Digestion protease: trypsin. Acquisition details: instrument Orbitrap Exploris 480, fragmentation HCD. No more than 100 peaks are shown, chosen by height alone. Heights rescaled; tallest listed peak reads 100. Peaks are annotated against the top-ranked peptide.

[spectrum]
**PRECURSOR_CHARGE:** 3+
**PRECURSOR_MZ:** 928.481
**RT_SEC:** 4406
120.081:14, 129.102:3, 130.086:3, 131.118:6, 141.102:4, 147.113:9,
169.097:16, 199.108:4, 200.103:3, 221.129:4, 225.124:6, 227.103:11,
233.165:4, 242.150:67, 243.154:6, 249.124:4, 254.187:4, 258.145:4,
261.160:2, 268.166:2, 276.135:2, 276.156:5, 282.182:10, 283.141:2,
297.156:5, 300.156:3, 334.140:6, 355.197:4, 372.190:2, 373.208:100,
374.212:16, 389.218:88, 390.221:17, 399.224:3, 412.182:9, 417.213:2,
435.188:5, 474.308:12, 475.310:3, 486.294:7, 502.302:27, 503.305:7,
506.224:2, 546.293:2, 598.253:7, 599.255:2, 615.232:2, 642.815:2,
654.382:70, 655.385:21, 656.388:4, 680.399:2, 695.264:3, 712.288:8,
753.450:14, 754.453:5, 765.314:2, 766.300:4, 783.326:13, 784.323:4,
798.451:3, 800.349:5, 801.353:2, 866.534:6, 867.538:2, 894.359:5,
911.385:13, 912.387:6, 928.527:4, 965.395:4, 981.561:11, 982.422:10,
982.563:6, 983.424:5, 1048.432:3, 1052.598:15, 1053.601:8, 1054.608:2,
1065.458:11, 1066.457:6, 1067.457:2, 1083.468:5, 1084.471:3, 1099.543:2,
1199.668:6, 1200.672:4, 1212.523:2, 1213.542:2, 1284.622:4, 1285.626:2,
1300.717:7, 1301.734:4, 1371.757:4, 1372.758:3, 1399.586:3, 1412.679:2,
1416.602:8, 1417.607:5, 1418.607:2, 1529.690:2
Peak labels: 147.113 (y1), 276.156 (y2), 373.208 (y3), 486.294 (y4), 654.382 (y6), 753.450 (y7), 866.534 (y8), 981.561 (y9), 1052.598 (y10), 1199.668 (y11), 1300.717 (y12), 1371.757 (y13), 242.150 (b2), 389.218 (b3), 502.302 (b4), 798.451 (b7), 1099.543 (b10), 1284.622 (b12), 1412.679 (b13), 129.102 (y1-H2O), 130.086 (y1-NH3), 258.145 (y2-H2O), 355.197 (y3-H2O), 225.124 (b2-NH3), 372.190 (b3-NH3), 474.308 (a4), 141.102 (internal-PA-CO), 169.097 (internal-PA), 199.108 (internal-PE-CO), 200.103 (internal-AQ), 221.129 (internal-TF-CO), 227.103 (internal-PE), 233.165 (internal-FI-CO), 249.124 (internal-TF), 261.160 (internal-FI), 268.166 (internal-VPA), 276.135 (internal-QF), 282.182 (internal-IPA), 297.156 (internal-PAQ), 300.156 (internal-ADL), 334.140 (internal-FAD), 399.224 (internal-ADLV), 412.182 (internal-PAQD), 435.188 (internal-TFAD), 120.081 (imm(F)), 243.154 (b2 M+1), 374.212 (y3 M+1), 390.221 (b3 M+1), 475.310 (a4 M+1), 503.305 (b4 M+1), 655.385 (y6 M+1), 656.388 (y6 M+2), 754.453 (y7 M+1), 867.538 (y8 M+1), 982.563 (y9 M+1), 1053.601 (y10 M+1), 1054.608 (y10 M+2), 1200.672 (y11 M+1), 1285.626 (b12 M+1), 1372.758 (y13 M+1)
Proposed sequence: IQFIPAQDGENAQATFADLVPAIPEK
Estimated probability: 0.99
Mods: none; Formula: C126H195N31O40; Intensity explained: 79%; Backbone bonds with an ion: 18 of 25; Observed mass: 2782.421 Da; Stretches of unproven order: I1-Q2, P5-Q7, D8-E10, N11-A12, P21-A22